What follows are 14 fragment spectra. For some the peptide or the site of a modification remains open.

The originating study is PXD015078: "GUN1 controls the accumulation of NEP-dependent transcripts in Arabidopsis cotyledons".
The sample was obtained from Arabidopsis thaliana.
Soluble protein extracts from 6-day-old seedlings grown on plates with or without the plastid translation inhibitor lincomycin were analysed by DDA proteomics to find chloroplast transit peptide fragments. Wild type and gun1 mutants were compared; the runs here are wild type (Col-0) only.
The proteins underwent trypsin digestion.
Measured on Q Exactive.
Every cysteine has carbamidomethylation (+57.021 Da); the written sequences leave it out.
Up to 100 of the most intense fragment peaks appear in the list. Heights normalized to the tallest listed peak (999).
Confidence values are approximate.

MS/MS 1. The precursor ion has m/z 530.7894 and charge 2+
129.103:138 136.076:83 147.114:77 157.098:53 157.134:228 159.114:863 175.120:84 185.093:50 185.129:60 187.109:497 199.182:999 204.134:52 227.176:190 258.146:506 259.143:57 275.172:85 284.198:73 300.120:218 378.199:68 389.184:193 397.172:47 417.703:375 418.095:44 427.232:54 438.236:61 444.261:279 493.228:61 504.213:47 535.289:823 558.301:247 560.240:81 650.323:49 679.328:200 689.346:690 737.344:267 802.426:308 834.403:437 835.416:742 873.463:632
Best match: LLPSDPYQK
Match confidence: 0.70
Also possible: ILPSDPYQK - 0.25
Leucine and isoleucine cannot be told apart here.
Fragment annotation (first sequence):
- 129.103: y1-H2O
- 136.076: imm(Y)
- 147.114: y1
- 199.182: a2
- 227.176: b2
- 258.146: y2-NH3
- 275.172: y2
- 300.120: PSD internal
- 389.184: PYQ internal
- 397.172: PSDP internal
- 417.703: y7^2
- 438.236: y3
- 504.213: DPYQ internal
- 535.289: y4
- 560.240: PSDPY internal
- 650.323: y5
- 737.344: y6
- 834.403: y7

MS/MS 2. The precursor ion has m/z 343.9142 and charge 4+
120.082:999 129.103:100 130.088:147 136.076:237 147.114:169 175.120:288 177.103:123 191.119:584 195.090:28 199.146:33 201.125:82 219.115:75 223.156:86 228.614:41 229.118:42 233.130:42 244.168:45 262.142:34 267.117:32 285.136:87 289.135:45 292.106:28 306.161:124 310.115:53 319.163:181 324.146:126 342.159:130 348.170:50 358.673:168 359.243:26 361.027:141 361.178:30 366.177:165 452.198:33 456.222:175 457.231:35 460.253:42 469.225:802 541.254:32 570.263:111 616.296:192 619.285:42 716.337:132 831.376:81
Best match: SGFHIDPYHGDK
Match confidence: 0.99
Fragment annotation:
- 120.082: imm(F)
- 129.103: y1-H2O
- 130.088: y1-NH3
- 136.076: imm(Y)
- 147.114: y1
- 228.614: y4^2
- 262.142: y2
- 310.115: HGD internal
- 319.163: y3
- 342.159: GFH internal
- 358.673: y6^2
- 361.178: y9^3
- 366.177: HID internal
- 456.222: y4
- 541.254: y9^2
- 619.285: y5
- 716.337: y6
- 831.376: y7

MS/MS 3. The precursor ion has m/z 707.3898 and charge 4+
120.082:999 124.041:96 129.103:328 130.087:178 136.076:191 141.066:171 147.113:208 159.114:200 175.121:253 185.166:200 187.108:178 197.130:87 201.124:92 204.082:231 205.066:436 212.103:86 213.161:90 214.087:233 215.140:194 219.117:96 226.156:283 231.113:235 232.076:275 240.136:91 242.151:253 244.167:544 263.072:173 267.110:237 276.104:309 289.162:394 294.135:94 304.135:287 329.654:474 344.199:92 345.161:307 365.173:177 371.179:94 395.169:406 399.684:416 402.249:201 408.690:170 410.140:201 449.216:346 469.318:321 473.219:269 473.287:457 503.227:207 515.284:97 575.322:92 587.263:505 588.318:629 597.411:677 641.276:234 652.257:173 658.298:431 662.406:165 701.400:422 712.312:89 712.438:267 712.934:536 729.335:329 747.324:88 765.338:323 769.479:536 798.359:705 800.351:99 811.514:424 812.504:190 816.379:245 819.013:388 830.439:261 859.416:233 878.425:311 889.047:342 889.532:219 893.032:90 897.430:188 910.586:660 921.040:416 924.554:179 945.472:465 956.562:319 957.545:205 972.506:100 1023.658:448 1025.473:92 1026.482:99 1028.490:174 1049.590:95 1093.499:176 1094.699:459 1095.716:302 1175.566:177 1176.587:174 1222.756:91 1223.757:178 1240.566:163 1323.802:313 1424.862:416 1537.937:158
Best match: CALQNAASVAGM(ox)VLTTQAIVVDKPKPK
Match confidence: 0.99
Fragment annotation:
- 129.103: y1-H2O
- 130.087: y1-NH3
- 147.113: y1
- 159.114: SV-CO internal
- 185.166: VL-CO internal
- 187.108: SV internal
- 197.130: LT-H2O internal
- 204.082: a2
- 205.066: GM(ox) internal
- 213.161: VL internal
- 215.140: LT internal
- 226.156: y2-H2O
- 232.076: b2
- 242.151: LQ internal
- 244.167: y2
- 276.104: AGM(ox) internal
- 304.135: GM(ox)V internal
- 345.161: b3
- 469.318: y4
- 473.219: b4
- 587.263: b5
- 597.411: y5
- 641.276: b6-NH3
- 658.298: b6
- 662.406: y12^2
- 712.312: b7-NH3
- 712.438: y6
- 712.934: y13^2
- 729.335: b7
- 769.479: y14^2
- 798.359: b8-H2O
- 811.514: y7
- 816.379: b8
- 819.013: y15^2
- 897.430: b9-H2O
- 910.586: y8
- 921.040: y17^2
- 924.554: y18-CH4SO^2
- 956.562: y18^2
- 1023.658: y9
- 1025.473: b11-H2O
- 1026.482: b11-NH3
- 1049.590: y20^2
- 1094.699: y10
- 1222.756: y11
- 1323.802: y12
- 1424.862: y13
- 1537.937: y14

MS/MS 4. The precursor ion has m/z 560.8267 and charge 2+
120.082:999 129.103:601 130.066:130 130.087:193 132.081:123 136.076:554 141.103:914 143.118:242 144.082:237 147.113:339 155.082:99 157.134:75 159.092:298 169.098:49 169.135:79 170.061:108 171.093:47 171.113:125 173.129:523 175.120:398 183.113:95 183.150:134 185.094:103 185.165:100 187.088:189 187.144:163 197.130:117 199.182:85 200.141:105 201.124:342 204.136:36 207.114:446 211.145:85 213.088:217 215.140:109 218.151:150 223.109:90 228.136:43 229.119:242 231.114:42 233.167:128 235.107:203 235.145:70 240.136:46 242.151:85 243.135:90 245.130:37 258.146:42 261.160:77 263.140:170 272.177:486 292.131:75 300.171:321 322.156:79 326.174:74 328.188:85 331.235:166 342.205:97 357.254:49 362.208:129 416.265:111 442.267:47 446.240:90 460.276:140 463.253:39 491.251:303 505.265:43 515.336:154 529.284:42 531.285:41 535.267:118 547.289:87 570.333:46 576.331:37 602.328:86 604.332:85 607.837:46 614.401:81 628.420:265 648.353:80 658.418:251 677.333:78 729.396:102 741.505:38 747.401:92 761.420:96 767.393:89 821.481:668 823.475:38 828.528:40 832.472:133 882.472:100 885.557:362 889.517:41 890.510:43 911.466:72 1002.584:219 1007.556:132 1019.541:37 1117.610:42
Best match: IWYVVEIAK
Match confidence: 0.99
Fragment annotation:
- 129.103: y1-H2O
- 130.087: y1-NH3
- 136.076: imm(Y)
- 147.113: y1
- 159.092: imm(W)
- 200.141: y2-H2O
- 201.124: y2-NH3
- 218.151: y2
- 272.177: a2
- 300.171: b2
- 328.188: VVE internal
- 331.235: y3
- 342.205: VEI internal
- 362.208: YVV internal
- 442.267: y4-H2O
- 460.276: y4
- 491.251: YVVE internal
- 658.418: y6
- 821.481: y7
- 1007.556: y8

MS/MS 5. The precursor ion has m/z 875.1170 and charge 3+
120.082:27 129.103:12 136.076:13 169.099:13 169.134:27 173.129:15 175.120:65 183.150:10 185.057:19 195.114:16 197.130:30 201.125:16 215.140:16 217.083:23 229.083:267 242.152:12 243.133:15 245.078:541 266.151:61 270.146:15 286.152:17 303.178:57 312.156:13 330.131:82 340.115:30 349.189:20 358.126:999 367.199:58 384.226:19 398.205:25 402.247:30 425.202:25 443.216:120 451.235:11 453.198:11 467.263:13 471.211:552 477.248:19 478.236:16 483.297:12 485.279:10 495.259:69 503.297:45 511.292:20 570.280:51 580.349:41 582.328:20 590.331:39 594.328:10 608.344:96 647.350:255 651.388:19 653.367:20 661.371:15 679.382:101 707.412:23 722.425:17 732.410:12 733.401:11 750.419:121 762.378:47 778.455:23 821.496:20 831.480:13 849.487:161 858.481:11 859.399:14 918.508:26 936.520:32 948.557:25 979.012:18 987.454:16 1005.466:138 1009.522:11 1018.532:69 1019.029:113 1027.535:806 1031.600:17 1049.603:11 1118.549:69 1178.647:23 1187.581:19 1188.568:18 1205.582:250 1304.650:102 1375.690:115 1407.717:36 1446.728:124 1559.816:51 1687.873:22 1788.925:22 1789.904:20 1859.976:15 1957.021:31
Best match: (ac)-ADEIVPPATQLAAVSLENDGSTVQR
Match confidence: 0.99
Fragment annotation:
- 169.099: PA internal
- 169.134: VP-CO internal
- 173.129: SL-CO internal
- 175.120: y1
- 195.114: PP internal
- 197.130: VP internal
- 201.125: SL internal
- 215.140: EI-CO internal
- 217.083: DE-CO internal
- 229.083: b2
- 242.152: QL internal
- 243.133: EI internal
- 245.078: DE internal
- 266.151: PPA internal
- 270.146: PAT internal
- 286.152: y2-NH3
- 303.178: y2
- 330.131: a3
- 340.115: b3-H2O
- 358.126: b3
- 367.199: PPAT internal
- 384.226: QLAA internal
- 398.205: PATQ internal
- 402.247: y3
- 443.216: a4
- 453.198: b4-H2O
- 471.211: b4
- 495.259: PPATQ internal
- 503.297: y4
- 511.292: PATQL internal
- 570.280: b5
- 582.328: PATQLA internal
- 590.331: y5
- 608.344: PPATQL internal
- 647.350: y6
- 762.378: y7
- 859.399: y8-NH3
- 979.012: y19^2
- 987.454: y9-H2O
- 1005.466: y9
- 1018.532: y20-H2O^2
- 1019.029: y20-NH3^2
- 1027.535: y20^2
- 1118.549: y10
- 1187.581: y11-H2O
- 1205.582: y11
- 1304.650: y12
- 1375.690: y13
- 1446.728: y14
- 1559.816: y15
- 1687.873: y16
- 1788.925: y17
- 1957.021: y19

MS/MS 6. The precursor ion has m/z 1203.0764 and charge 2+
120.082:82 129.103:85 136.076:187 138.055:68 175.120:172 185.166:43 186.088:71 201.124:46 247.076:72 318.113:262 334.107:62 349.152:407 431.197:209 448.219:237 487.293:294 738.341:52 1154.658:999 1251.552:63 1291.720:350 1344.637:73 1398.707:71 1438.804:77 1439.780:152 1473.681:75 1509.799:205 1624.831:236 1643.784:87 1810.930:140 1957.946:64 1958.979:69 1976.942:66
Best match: DMAIIAM(ox)GIEIESHEFDPVGSK
Match confidence: 0.90
Fragment annotation:
- 120.082: imm(F)
- 129.103: y1-H2O
- 247.076: b2
- 318.113: b3
- 431.197: b4
- 487.293: y5
- 1344.637: y12
- 1473.681: y13
- 1643.784: y15
- 1957.946: y18-NH3

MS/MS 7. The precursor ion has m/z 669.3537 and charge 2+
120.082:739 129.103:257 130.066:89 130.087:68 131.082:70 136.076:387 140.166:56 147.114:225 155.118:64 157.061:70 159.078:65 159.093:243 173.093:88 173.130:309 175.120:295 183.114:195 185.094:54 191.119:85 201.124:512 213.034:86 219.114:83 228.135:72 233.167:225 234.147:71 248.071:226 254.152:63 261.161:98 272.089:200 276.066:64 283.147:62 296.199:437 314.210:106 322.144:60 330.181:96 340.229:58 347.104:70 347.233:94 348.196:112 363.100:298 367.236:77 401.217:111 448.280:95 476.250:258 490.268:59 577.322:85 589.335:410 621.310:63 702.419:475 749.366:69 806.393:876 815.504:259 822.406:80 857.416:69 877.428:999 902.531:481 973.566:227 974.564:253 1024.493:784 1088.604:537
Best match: LSIFAGGDETTVK
Match confidence: 0.99
Fragment annotation:
- 120.082: imm(F)
- 129.103: y1-H2O
- 130.087: y1-NH3
- 147.114: y1
- 173.130: a2
- 183.114: b2-H2O
- 191.119: FA-CO internal
- 201.124: b2
- 219.114: FA internal
- 233.167: IF-CO internal
- 261.161: IF internal
- 296.199: b3-H2O
- 314.210: b3
- 330.181: SIF-H2O internal
- 347.233: y3
- 348.196: SIF internal
- 448.280: y4
- 577.322: y5
- 589.335: b6
- 749.366: y7
- 806.393: y8
- 877.428: y9
- 1024.493: y10

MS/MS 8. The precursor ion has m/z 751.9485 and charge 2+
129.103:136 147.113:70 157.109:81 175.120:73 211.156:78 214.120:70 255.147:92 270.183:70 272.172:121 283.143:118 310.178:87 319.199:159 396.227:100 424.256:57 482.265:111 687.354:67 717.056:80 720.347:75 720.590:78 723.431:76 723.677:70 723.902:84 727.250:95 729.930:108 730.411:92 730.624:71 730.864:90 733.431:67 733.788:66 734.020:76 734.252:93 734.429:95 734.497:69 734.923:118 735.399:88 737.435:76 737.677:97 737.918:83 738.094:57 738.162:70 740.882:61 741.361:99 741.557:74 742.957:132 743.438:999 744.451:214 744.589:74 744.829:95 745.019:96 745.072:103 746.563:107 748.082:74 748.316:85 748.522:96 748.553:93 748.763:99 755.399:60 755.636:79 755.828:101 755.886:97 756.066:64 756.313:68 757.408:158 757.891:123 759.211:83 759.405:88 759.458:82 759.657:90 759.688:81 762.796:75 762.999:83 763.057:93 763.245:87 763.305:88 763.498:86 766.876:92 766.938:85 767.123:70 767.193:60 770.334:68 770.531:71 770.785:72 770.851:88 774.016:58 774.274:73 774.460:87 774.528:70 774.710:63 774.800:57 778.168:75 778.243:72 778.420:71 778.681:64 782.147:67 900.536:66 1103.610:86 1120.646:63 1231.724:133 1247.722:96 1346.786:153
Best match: RVIYASQITAKPR
Match confidence: 0.99
Fragment annotation:
- 157.109: y1-H2O
- 175.120: y1
- 255.147: y2-NH3
- 272.172: y2
- 742.957: p-H2O^2
- 743.438: p-NH3^2
- 900.536: y8
- 1103.610: b10
- 1231.724: b11
- 1247.722: y11
- 1346.786: y12

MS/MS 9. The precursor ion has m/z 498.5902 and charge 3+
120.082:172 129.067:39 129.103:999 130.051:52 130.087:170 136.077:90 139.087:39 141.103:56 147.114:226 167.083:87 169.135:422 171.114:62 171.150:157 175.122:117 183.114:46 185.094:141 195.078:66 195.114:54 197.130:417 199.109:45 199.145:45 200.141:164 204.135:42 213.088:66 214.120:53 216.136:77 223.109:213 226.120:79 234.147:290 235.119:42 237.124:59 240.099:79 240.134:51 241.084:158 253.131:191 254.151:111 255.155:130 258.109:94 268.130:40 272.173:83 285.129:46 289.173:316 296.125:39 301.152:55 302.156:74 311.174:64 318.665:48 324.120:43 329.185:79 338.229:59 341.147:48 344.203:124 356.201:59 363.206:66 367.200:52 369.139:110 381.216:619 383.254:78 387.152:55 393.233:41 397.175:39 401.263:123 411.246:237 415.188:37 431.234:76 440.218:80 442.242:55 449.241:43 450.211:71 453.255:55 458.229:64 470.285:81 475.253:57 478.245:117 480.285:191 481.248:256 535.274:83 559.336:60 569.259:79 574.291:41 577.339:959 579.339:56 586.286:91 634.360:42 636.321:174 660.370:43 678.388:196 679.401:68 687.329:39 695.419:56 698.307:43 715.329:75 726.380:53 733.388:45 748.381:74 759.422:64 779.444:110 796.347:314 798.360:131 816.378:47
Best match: AKEEQETTPVFSK
Match confidence: 0.99
Fragment annotation:
- 120.082: imm(F)
- 129.103: y1-H2O
- 130.087: y1-NH3
- 147.114: y1
- 183.114: b2-NH3
- 200.141: b2
- 216.136: y2-H2O
- 234.147: y2
- 289.173: y5^2
- 311.174: b3-H2O
- 329.185: b3
- 363.206: y3-H2O
- 381.216: y3
- 387.152: EEQ internal
- 431.234: PVFS internal
- 440.218: b4-H2O
- 450.211: b8-H2O^2
- 458.229: b4
- 480.285: y4
- 569.259: b5-NH3
- 574.291: y10-H2O^2
- 577.339: y5
- 586.286: b5
- 678.388: y6
- 698.307: b6-NH3
- 715.329: b6
- 816.378: b7

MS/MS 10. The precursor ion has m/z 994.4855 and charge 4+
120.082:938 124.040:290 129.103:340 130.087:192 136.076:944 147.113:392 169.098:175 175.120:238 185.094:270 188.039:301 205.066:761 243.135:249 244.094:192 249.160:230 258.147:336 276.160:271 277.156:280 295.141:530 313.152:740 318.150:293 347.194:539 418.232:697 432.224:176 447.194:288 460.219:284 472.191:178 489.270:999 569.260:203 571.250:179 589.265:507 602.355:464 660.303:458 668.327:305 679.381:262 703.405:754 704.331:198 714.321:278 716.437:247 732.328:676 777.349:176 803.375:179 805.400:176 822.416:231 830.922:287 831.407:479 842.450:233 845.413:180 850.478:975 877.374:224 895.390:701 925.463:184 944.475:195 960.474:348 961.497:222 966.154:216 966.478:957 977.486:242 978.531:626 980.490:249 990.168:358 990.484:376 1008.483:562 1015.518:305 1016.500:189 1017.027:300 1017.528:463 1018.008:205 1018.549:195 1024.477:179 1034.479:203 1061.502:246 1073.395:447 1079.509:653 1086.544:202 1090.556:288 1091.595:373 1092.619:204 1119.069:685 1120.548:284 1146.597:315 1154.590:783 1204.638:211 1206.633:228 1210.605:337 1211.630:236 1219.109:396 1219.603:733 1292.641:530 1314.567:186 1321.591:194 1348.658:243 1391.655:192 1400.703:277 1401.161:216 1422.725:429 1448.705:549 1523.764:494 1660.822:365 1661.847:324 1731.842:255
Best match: GM(ox)LEEGVYLAPSQFEAGFTSLAHTSEDIQFTIAAAEK
Match confidence: 0.99
Fragment annotation:
- 120.082: imm(F)
- 129.103: y1-H2O
- 130.087: y1-NH3
- 136.076: imm(Y)
- 147.113: y1
- 169.098: AP internal
- 185.094: PS internal
- 205.066: b2
- 243.135: LE internal
- 249.160: YL-CO internal
- 258.147: y2-H2O
- 276.160: y2
- 277.156: YL internal
- 295.141: PSQ-H2O internal
- 313.152: PSQ internal
- 318.150: b3
- 347.194: y3
- 418.232: y4
- 447.194: b4
- 460.219: PSQF internal
- 489.270: y5
- 569.260: b6-CH4SO
- 589.265: PSQFE internal
- 602.355: y6
- 660.303: PSQFEA internal
- 668.327: b7-CH4SO
- 703.405: y7
- 704.331: a7
- 714.321: b7-H2O
- 732.328: b7
- 822.416: y15-NH3^2
- 830.922: y15^2
- 850.478: y8
- 877.374: b8-H2O
- 895.390: b8
- 944.475: b9-CH4SO
- 961.497: y9-NH3
- 966.154: y27^3
- 966.478: y18^2
- 978.531: y9
- 990.484: b9-H2O
- 1008.483: b9
- 1015.518: b10-CH4SO
- 1017.027: y19^2
- 1017.528: y19^2 13C
- 1061.502: b10-H2O
- 1079.509: b10
- 1090.556: y20^2
- 1091.595: y10
- 1119.069: y21^2
- 1154.590: y22^2
- 1206.633: y11
- 1210.605: y23-NH3^2
- 1219.109: y23^2
- 1219.603: y23^2 13C
- 1292.641: y24^2
- 1391.655: b13
- 1422.725: y13
- 1448.705: y27^2
- 1523.764: y14
- 1660.822: y15
- 1731.842: y16

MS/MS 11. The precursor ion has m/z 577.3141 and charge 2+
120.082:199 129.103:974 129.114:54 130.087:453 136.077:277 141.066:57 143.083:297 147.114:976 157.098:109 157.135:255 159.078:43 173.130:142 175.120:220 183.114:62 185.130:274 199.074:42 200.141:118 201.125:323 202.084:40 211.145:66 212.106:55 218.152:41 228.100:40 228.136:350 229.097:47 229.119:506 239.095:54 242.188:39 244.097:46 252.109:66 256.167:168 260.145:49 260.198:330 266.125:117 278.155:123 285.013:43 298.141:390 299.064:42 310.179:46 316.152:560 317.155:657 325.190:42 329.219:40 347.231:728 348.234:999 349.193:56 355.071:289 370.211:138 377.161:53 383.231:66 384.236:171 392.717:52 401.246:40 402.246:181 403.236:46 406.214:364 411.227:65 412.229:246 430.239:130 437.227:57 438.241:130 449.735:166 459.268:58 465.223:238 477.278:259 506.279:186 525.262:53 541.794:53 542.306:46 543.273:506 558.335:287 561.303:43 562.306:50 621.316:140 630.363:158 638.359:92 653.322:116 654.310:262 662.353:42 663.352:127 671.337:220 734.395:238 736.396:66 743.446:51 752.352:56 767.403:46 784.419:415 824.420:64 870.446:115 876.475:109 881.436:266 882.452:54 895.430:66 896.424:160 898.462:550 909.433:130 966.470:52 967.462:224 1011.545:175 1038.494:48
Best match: AALNLQHGAMK
Match confidence: 0.99
Fragment annotation:
- 129.103: y1-H2O
- 130.087: y1-NH3
- 143.083: b2
- 147.114: y1
- 256.167: b3
- 260.145: y2-H2O
- 266.125: HGA internal
- 278.155: y2
- 349.193: y3
- 370.211: b4
- 392.717: y7^2
- 406.214: y4
- 449.735: y8^2
- 506.279: y9^2
- 541.794: y10^2
- 543.273: y5
- 654.310: y6-NH3
- 671.337: y6
- 784.419: y7
- 876.475: b9
- 881.436: y8-NH3
- 898.462: y8
- 1011.545: y9

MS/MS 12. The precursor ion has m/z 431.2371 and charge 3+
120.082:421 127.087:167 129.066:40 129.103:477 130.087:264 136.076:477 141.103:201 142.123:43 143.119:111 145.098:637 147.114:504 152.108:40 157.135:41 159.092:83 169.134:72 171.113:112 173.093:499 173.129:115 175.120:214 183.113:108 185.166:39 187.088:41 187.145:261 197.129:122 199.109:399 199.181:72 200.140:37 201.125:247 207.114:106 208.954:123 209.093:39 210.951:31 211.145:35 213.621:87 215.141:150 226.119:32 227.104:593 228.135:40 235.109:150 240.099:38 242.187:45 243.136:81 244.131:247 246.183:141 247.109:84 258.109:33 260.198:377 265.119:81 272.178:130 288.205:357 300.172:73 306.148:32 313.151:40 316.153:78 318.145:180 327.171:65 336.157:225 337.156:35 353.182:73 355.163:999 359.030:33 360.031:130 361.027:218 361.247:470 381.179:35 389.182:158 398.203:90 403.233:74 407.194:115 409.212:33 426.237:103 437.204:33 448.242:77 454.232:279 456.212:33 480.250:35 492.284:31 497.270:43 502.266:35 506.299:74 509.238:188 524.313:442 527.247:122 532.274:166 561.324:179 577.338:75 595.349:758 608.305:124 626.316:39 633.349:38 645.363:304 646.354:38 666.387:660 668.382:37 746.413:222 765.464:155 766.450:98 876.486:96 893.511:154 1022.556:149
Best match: ATPEQVAAYTLK
Match confidence: 0.99
Fragment annotation:
- 129.103: y1-H2O
- 130.087: y1-NH3
- 136.076: imm(Y)
- 145.098: a2
- 147.114: y1
- 173.093: b2
- 242.187: y2-H2O
- 260.198: y2
- 306.148: AAY internal
- 318.145: AYT-H2O internal
- 336.157: AYT internal
- 355.163: PEQ internal
- 361.247: y3
- 381.179: b4-H2O
- 407.194: AAYT internal
- 454.232: PEQV internal
- 456.212: TPEQ internal
- 506.299: y4-H2O
- 509.238: b5-H2O
- 524.313: y4
- 527.247: b5
- 577.338: y5-H2O
- 595.349: y5
- 608.305: b6-H2O
- 626.316: b6
- 646.354: p^2
- 666.387: y6
- 765.464: y7
- 876.486: y8-NH3
- 893.511: y8
- 1022.556: y9

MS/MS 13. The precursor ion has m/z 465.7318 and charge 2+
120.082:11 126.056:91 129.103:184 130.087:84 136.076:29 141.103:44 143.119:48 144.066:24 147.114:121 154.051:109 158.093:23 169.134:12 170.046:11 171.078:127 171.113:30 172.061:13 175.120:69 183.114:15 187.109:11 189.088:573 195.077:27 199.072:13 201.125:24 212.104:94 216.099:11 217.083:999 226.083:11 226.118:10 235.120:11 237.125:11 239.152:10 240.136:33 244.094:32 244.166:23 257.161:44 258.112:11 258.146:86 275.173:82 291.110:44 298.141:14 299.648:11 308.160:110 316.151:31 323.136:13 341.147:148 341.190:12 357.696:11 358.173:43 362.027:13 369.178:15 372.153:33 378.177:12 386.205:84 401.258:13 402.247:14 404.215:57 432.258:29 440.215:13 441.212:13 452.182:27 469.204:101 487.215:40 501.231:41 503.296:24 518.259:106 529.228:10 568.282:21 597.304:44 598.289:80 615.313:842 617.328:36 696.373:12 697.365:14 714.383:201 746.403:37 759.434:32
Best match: SEVPNEQK
Match confidence: 0.99
Fragment annotation:
- 129.103: y1-H2O
- 130.087: y1-NH3
- 147.114: y1
- 189.088: a2
- 199.072: b2-H2O
- 212.104: PN internal
- 216.099: NE-CO internal
- 217.083: b2
- 226.083: NE-H2O internal
- 244.094: NE internal
- 257.161: y2-H2O
- 258.112: EQ internal
- 258.146: y2-NH3
- 275.173: y2
- 298.141: b3-H2O
- 299.648: y5-NH3^2
- 308.160: y5^2
- 316.151: b3
- 323.136: PNE-H2O internal
- 341.147: PNE internal
- 357.696: y6^2
- 372.153: NEQ internal
- 386.205: y3-H2O
- 404.215: y3
- 440.215: EVPN internal
- 469.204: PNEQ internal
- 501.231: y4-NH3
- 518.259: y4
- 597.304: y5-H2O
- 598.289: y5-NH3
- 615.313: y5
- 696.373: y6-H2O
- 714.383: y6

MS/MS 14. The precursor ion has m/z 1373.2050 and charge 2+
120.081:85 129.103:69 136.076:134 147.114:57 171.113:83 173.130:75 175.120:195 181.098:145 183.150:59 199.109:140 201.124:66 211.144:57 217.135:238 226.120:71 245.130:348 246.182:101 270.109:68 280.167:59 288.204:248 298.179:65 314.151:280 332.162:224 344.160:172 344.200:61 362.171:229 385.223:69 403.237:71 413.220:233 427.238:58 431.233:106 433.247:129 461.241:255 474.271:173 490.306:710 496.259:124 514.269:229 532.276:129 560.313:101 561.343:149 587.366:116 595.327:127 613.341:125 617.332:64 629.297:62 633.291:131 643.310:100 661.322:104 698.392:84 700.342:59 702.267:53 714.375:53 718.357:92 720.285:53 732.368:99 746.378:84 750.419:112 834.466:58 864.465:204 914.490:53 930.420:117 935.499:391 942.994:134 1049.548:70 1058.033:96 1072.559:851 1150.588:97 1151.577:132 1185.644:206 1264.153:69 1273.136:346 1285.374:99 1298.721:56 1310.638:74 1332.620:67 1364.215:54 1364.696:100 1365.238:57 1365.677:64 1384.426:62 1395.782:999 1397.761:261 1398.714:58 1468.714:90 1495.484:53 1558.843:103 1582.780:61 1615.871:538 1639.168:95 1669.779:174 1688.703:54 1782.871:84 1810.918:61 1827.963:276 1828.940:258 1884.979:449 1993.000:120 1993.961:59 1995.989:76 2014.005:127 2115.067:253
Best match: SLPFSVTEGPDGYPLIHANYLGEIR
Match confidence: 0.99
Fragment annotation:
- 120.081: imm(F)
- 136.076: imm(Y)
- 171.113: LG internal
- 173.130: a2
- 175.120: y1
- 183.150: LP-CO internal
- 201.124: b2
- 211.144: LP internal
- 217.135: PF-CO internal
- 245.130: PF internal
- 270.109: GPD internal
- 280.167: b3-H2O
- 288.204: y2
- 298.179: b3
- 314.151: PFS-H2O internal
- 332.162: PFS internal
- 427.238: b4-H2O
- 431.233: PFSV internal
- 474.271: y4
- 514.269: b5-H2O
- 532.276: b5
- 613.341: b6-H2O
- 643.310: PDGYPL internal
- 661.322: PFSVTE internal
- 698.392: y12^2
- 714.375: b7-H2O
- 750.419: y6
- 864.465: y7
- 914.490: y16^2
- 935.499: y8
- 942.994: y17^2
- 1058.033: y19^2
- 1072.559: y9
- 1185.644: y10
- 1264.153: y23-H2O^2
- 1273.136: y23^2
- 1298.721: y11
- 1332.620: b13-H2O
- 1364.215: p-H2O^2
- 1364.696: p-NH3^2
- 1395.782: y12
- 1558.843: y13
- 1615.871: y14
- 1810.918: b17
- 1827.963: y16
- 1884.979: y17
- 1995.989: b19
- 2014.005: y18
- 2115.067: y19